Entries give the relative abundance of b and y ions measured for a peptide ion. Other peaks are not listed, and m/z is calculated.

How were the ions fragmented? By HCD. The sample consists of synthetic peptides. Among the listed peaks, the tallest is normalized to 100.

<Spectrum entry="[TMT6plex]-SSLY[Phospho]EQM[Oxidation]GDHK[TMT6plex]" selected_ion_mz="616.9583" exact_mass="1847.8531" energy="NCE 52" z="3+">
<peakList>
<p mz="257.171" intensity="32.01" label="y2 2+"/>
<p mz="314.684" intensity="5.00" label="y3 2+"/>
<p mz="317.202" intensity="37.99" label="b1"/>
<p mz="343.195" intensity="6.00" label="y4 2+"/>
<p mz="376.276" intensity="91.02" label="y1"/>
<p mz="404.234" intensity="100.00" label="b2"/>
<p mz="513.335" intensity="45.00" label="y2"/>
<p mz="517.318" intensity="93.02" label="b3"/>
<p mz="628.362" intensity="5.00" label="y3"/>
<p mz="685.383" intensity="8.00" label="y4"/>
<p mz="760.348" intensity="23.00" label="b4"/>
<p mz="889.391" intensity="8.00" label="b5"/>
<p mz="1017.449" intensity="2.00" label="b6"/>
</peakList>
</Spectrum>

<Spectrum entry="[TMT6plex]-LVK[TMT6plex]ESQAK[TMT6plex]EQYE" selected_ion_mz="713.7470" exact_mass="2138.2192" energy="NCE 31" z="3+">
<peakList>
<p mz="148.060" intensity="8.82" label="y1"/>
<p mz="311.124" intensity="23.53" label="y2"/>
<p mz="343.254" intensity="64.68" label="b1"/>
<p mz="400.294" intensity="44.11" label="b3 2+"/>
<p mz="439.182" intensity="8.82" label="y3"/>
<p mz="442.323" intensity="26.47" label="b2"/>
<p mz="464.815" intensity="100.00" label="b4 2+"/>
<p mz="508.331" intensity="64.68" label="b5 2+"/>
<p mz="572.361" intensity="70.57" label="b6 2+"/>
<p mz="607.879" intensity="50.00" label="b7 2+"/>
<p mz="786.508" intensity="20.59" label="b8 2+"/>
<p mz="849.459" intensity="47.06" label="y10 2+"/>
<p mz="851.029" intensity="20.59" label="b9 2+"/>
<p mz="898.993" intensity="73.51" label="y11 2+"/>
<p mz="915.059" intensity="14.70" label="b10 2+"/>
<p mz="925.483" intensity="29.40" label="y5"/>
<p mz="996.520" intensity="35.28" label="y6"/>
<p mz="1211.611" intensity="32.34" label="y8"/>
<p mz="1340.653" intensity="8.82" label="y9"/>
</peakList>
</Spectrum>

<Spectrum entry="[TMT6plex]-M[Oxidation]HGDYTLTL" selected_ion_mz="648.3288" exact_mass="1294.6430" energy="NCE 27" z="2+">
<peakList>
<p mz="132.102" intensity="5.80" label="y1"/>
<p mz="233.150" intensity="50.73" label="y2"/>
<p mz="343.660" intensity="10.14" label="b4 2+"/>
<p mz="346.234" intensity="5.80" label="y3"/>
<p mz="425.192" intensity="31.88" label="b5 2+"/>
<p mz="475.716" intensity="100.00" label="b6 2+"/>
<p mz="514.265" intensity="8.70" label="b2"/>
<p mz="532.258" intensity="46.39" label="b7 2+"/>
<p mz="582.781" intensity="55.08" label="b8 2+"/>
<p mz="686.313" intensity="7.24" label="b4"/>
<p mz="849.376" intensity="8.70" label="b5"/>
<p mz="950.424" intensity="15.94" label="b6"/>
<p mz="1063.508" intensity="18.84" label="b7"/>
</peakList>
</Spectrum>

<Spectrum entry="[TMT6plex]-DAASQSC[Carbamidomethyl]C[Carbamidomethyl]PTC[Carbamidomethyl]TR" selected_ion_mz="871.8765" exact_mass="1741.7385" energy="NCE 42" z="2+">
<peakList>
<p mz="175.119" intensity="30.00" label="y1"/>
<p mz="276.167" intensity="11.00" label="y2"/>
<p mz="345.197" intensity="100.00" label="b1"/>
<p mz="416.234" intensity="40.99" label="b2"/>
<p mz="436.197" intensity="7.00" label="y3"/>
<p mz="487.271" intensity="38.99" label="b3"/>
<p mz="574.303" intensity="20.00" label="b4"/>
<p mz="634.298" intensity="24.00" label="y5"/>
<p mz="702.362" intensity="21.00" label="b5"/>
<p mz="789.394" intensity="18.01" label="b6"/>
<p mz="794.328" intensity="8.00" label="y6"/>
<p mz="949.425" intensity="12.00" label="b7"/>
<p mz="954.359" intensity="7.00" label="y7"/>
<p mz="1041.391" intensity="15.00" label="y8"/>
<p mz="1109.455" intensity="10.00" label="b8"/>
<p mz="1169.450" intensity="4.00" label="y9"/>
<p mz="1256.482" intensity="8.00" label="y10"/>
<p mz="1307.556" intensity="3.00" label="b10"/>
<p mz="1327.519" intensity="5.00" label="y11"/>
<p mz="1398.556" intensity="21.00" label="y12"/>
</peakList>
</Spectrum>

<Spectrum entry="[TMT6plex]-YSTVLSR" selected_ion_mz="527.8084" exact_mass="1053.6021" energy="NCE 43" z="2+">
<peakList>
<p mz="175.119" intensity="100.00" label="y1"/>
<p mz="262.151" intensity="14.00" label="y2"/>
<p mz="375.235" intensity="10.00" label="y3"/>
<p mz="393.234" intensity="29.00" label="b1"/>
<p mz="474.303" intensity="8.00" label="y4"/>
<p mz="480.266" intensity="26.00" label="b2"/>
<p mz="575.351" intensity="9.00" label="y5"/>
<p mz="581.313" intensity="99.02" label="b3"/>
<p mz="662.383" intensity="45.00" label="y6"/>
<p mz="680.382" intensity="77.98" label="b4"/>
<p mz="793.466" intensity="18.99" label="b5"/>
</peakList>
</Spectrum>

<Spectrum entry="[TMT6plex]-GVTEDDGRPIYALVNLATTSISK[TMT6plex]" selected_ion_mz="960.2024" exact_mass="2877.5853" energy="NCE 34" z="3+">
<peakList>
<p mz="287.192" intensity="10.00" label="b1"/>
<p mz="376.276" intensity="37.99" label="y1"/>
<p mz="386.260" intensity="15.00" label="b2"/>
<p mz="463.308" intensity="46.00" label="y2"/>
<p mz="530.267" intensity="32.01" label="b8 2+"/>
<p mz="576.392" intensity="22.00" label="y3"/>
<p mz="616.350" intensity="14.00" label="b4"/>
<p mz="663.424" intensity="27.00" label="y4"/>
<p mz="731.377" intensity="38.99" label="b5"/>
<p mz="752.386" intensity="17.00" label="b12 2+"/>
<p mz="764.472" intensity="24.00" label="y5"/>
<p mz="808.928" intensity="27.00" label="b13 2+"/>
<p mz="846.404" intensity="73.00" label="b6"/>
<p mz="858.462" intensity="32.01" label="b14 2+"/>
<p mz="865.519" intensity="38.99" label="y6"/>
<p mz="915.483" intensity="52.00" label="b15 2+"/>
<p mz="936.556" intensity="45.00" label="y7"/>
<p mz="972.025" intensity="39.99" label="b16 2+"/>
<p mz="1007.544" intensity="50.98" label="b17 2+"/>
<p mz="1017.101" intensity="100.00" label="y17 2+"/>
<p mz="1058.068" intensity="21.00" label="b18 2+"/>
<p mz="1074.615" intensity="33.01" label="y18 2+"/>
<p mz="1132.128" intensity="10.00" label="y19 2+"/>
<p mz="1152.108" intensity="16.00" label="b20 2+"/>
<p mz="1163.683" intensity="21.00" label="y9"/>
<p mz="1247.174" intensity="10.00" label="y21 2+"/>
</peakList>
</Spectrum>

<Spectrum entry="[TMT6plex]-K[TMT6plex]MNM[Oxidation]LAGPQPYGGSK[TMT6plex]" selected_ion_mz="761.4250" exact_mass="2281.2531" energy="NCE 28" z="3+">
<peakList>
<p mz="376.276" intensity="4.00" label="y1"/>
<p mz="416.759" intensity="2.00" label="b3 2+"/>
<p mz="419.237" intensity="26.00" label="y6 2+"/>
<p mz="463.308" intensity="3.00" label="y2"/>
<p mz="490.277" intensity="6.00" label="b4 2+"/>
<p mz="520.329" intensity="7.00" label="y3"/>
<p mz="531.793" intensity="11.00" label="y8 2+"/>
<p mz="546.819" intensity="11.00" label="b5 2+"/>
<p mz="560.303" intensity="9.00" label="y9 2+"/>
<p mz="577.351" intensity="22.00" label="y4"/>
<p mz="582.338" intensity="26.00" label="b6 2+"/>
<p mz="587.428" intensity="2.00" label="b1"/>
<p mz="595.822" intensity="2.00" label="y10 2+"/>
<p mz="610.848" intensity="22.00" label="b7 2+"/>
<p mz="659.375" intensity="2.00" label="b8 2+"/>
<p mz="723.404" intensity="50.98" label="b9 2+"/>
<p mz="740.414" intensity="100.00" label="y5"/>
<p mz="832.512" intensity="1.00" label="b3"/>
<p mz="837.467" intensity="60.01" label="y6"/>
<p mz="853.462" intensity="4.00" label="b11 2+"/>
<p mz="965.525" intensity="2.00" label="y7"/>
<p mz="979.547" intensity="1.00" label="b4"/>
<p mz="1062.578" intensity="5.00" label="y8"/>
<p mz="1092.631" intensity="2.00" label="b5"/>
<p mz="1119.600" intensity="6.00" label="y9"/>
<p mz="1163.668" intensity="4.00" label="b6"/>
<p mz="1190.637" intensity="2.00" label="y10"/>
<p mz="1220.690" intensity="4.00" label="b7"/>
<p mz="1445.801" intensity="1.00" label="b9"/>
</peakList>
</Spectrum>

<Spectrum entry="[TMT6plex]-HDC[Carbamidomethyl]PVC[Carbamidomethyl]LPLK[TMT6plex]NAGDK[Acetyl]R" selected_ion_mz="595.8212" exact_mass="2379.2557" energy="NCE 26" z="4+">
<peakList>
<p mz="321.647" intensity="14.00" label="b3 2+"/>
<p mz="345.224" intensity="10.00" label="y2"/>
<p mz="367.229" intensity="1.00" label="b1"/>
<p mz="370.173" intensity="10.00" label="b4 2+"/>
<p mz="419.708" intensity="22.00" label="b5 2+"/>
<p mz="423.921" intensity="13.00" label="y9 3+"/>
<p mz="461.615" intensity="2.00" label="y10 3+"/>
<p mz="482.256" intensity="4.00" label="b2"/>
<p mz="499.723" intensity="29.00" label="b6 2+"/>
<p mz="514.959" intensity="1.00" label="y11 3+"/>
<p mz="517.273" intensity="3.00" label="y4"/>
<p mz="530.309" intensity="3.00" label="y7 2+"/>
<p mz="556.265" intensity="6.00" label="b7 2+"/>
<p mz="560.311" intensity="1.00" label="b10 3+"/>
<p mz="580.333" intensity="12.00" label="y13 3+"/>
<p mz="586.851" intensity="4.00" label="y8 2+"/>
<p mz="633.676" intensity="2.00" label="y14 3+"/>
<p mz="635.377" intensity="100.00" label="y9 2+"/>
<p mz="642.287" intensity="18.01" label="b3"/>
<p mz="691.919" intensity="16.00" label="y10 2+"/>
<p mz="702.353" intensity="2.00" label="y6"/>
<p mz="771.935" intensity="45.00" label="y11 2+"/>
<p mz="821.469" intensity="3.00" label="y12 2+"/>
<p mz="838.408" intensity="5.00" label="b5"/>
<p mz="869.995" intensity="6.00" label="y13 2+"/>
<p mz="998.439" intensity="2.00" label="b6"/>
<p mz="1111.523" intensity="2.00" label="b7"/>
</peakList>
</Spectrum>

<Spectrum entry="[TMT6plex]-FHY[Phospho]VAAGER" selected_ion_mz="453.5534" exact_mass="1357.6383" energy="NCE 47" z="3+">
<peakList>
<p mz="175.119" intensity="37.99" label="y1"/>
<p mz="257.652" intensity="21.00" label="b2 2+"/>
<p mz="304.162" intensity="2.00" label="y2"/>
<p mz="361.183" intensity="10.00" label="y3"/>
<p mz="377.239" intensity="100.00" label="b1"/>
<p mz="379.167" intensity="12.00" label="b3 2+"/>
<p mz="428.701" intensity="1.00" label="b4 2+"/>
<p mz="432.220" intensity="15.00" label="y4"/>
<p mz="503.257" intensity="24.00" label="y5"/>
<p mz="514.298" intensity="60.99" label="b2"/>
<p mz="602.326" intensity="8.00" label="y6"/>
<p mz="757.327" intensity="2.00" label="b3"/>
</peakList>
</Spectrum>

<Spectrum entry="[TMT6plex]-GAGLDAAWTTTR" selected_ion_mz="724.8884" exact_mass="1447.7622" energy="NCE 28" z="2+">
<peakList>
<p mz="175.119" intensity="25.00" label="y1"/>
<p mz="643.361" intensity="100.00" label="b5"/>
<p mz="785.435" intensity="50.00" label="b7"/>
<p mz="806.416" intensity="100.00" label="y7"/>
</peakList>
</Spectrum>

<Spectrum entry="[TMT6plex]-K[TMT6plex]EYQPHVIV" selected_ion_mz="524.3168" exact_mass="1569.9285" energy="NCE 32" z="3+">
<peakList>
<p mz="231.170" intensity="12.00" label="y2"/>
<p mz="358.739" intensity="4.00" label="b2 2+"/>
<p mz="440.271" intensity="10.00" label="b3 2+"/>
<p mz="504.300" intensity="93.99" label="b4 2+"/>
<p mz="552.826" intensity="14.00" label="b5 2+"/>
<p mz="621.356" intensity="100.00" label="b6 2+"/>
<p mz="670.890" intensity="12.00" label="b7 2+"/>
<p mz="1007.593" intensity="2.00" label="b4"/>
</peakList>
</Spectrum>

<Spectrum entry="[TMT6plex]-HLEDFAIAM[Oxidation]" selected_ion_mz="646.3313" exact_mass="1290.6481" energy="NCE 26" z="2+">
<peakList>
<p mz="166.053" intensity="39.99" label="y1"/>
<p mz="237.090" intensity="81.01" label="y2"/>
<p mz="350.174" intensity="12.00" label="y3"/>
<p mz="362.695" intensity="4.00" label="b4 2+"/>
<p mz="367.229" intensity="2.00" label="b1"/>
<p mz="421.212" intensity="2.00" label="y4"/>
<p mz="436.229" intensity="26.00" label="b5 2+"/>
<p mz="471.748" intensity="85.01" label="b6 2+"/>
<p mz="480.313" intensity="3.00" label="b2"/>
<p mz="528.290" intensity="17.00" label="b7 2+"/>
<p mz="563.808" intensity="8.00" label="b8 2+"/>
<p mz="609.356" intensity="4.00" label="b3"/>
<p mz="724.383" intensity="14.00" label="b4"/>
<p mz="871.451" intensity="16.00" label="b5"/>
<p mz="942.488" intensity="100.00" label="b6"/>
<p mz="1055.572" intensity="89.99" label="b7"/>
<p mz="1126.609" intensity="32.01" label="b8"/>
</peakList>
</Spectrum>

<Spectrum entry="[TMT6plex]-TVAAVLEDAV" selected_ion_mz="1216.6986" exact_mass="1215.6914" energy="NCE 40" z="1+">
<peakList>
<p mz="331.218" intensity="58.01" label="b1"/>
<p mz="430.286" intensity="56.01" label="b2"/>
<p mz="501.323" intensity="100.00" label="b3"/>
<p mz="572.361" intensity="81.01" label="b4"/>
<p mz="671.429" intensity="18.01" label="b5"/>
<p mz="784.513" intensity="3.00" label="b6"/>
<p mz="913.556" intensity="1.00" label="b7"/>
<p mz="1028.583" intensity="1.00" label="b8"/>
</peakList>
</Spectrum>

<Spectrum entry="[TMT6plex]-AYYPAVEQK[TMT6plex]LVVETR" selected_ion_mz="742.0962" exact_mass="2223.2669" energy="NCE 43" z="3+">
<peakList>
<p mz="175.119" intensity="48.00" label="y1"/>
<p mz="276.167" intensity="98.00" label="y2"/>
<p mz="301.207" intensity="100.00" label="b1"/>
<p mz="405.209" intensity="7.00" label="y3"/>
<p mz="464.271" intensity="99.02" label="b2"/>
<p mz="504.278" intensity="10.00" label="y4"/>
<p mz="537.348" intensity="2.00" label="y7 2+"/>
<p mz="601.377" intensity="6.00" label="y8 2+"/>
<p mz="603.346" intensity="8.00" label="y5"/>
<p mz="627.334" intensity="64.01" label="b3"/>
<p mz="665.898" intensity="3.00" label="y9 2+"/>
<p mz="715.432" intensity="3.00" label="y10 2+"/>
<p mz="716.430" intensity="9.00" label="y6"/>
<p mz="724.387" intensity="4.00" label="b4"/>
<p mz="750.951" intensity="2.00" label="y11 2+"/>
<p mz="754.929" intensity="12.00" label="b9 2+"/>
<p mz="795.424" intensity="23.00" label="b5"/>
<p mz="799.477" intensity="13.00" label="y12 2+"/>
<p mz="811.471" intensity="6.00" label="b10 2+"/>
<p mz="861.006" intensity="3.00" label="b11 2+"/>
<p mz="881.009" intensity="3.00" label="y13 2+"/>
<p mz="894.492" intensity="7.00" label="b6"/>
<p mz="962.541" intensity="1.00" label="y14 2+"/>
<p mz="1023.535" intensity="5.00" label="b7"/>
<p mz="1073.688" intensity="2.00" label="y7"/>
<p mz="1151.593" intensity="2.00" label="b8"/>
<p mz="1201.747" intensity="3.00" label="y8"/>
<p mz="1330.789" intensity="2.00" label="y9"/>
<p mz="1500.895" intensity="1.00" label="y11"/>
<p mz="1597.948" intensity="4.00" label="y12"/>
</peakList>
</Spectrum>